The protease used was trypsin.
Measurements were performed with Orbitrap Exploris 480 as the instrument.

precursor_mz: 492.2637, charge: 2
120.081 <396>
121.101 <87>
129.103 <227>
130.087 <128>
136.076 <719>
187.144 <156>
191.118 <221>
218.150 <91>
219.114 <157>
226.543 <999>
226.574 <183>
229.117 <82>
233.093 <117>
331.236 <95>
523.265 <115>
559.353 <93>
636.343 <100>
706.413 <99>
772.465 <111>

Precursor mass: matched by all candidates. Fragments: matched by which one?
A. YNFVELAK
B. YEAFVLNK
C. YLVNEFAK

Candidate A. b and y ion matches: 4 for A, 0 for B and 1 for C.

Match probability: 99%
Fragment assignments: y2 218.150 | y3 331.236 | y5 559.353 | y6 706.413 | y1-H2O 129.103 | y1-NH3 130.087 | Imm-F 120.081 | Imm-Y 136.076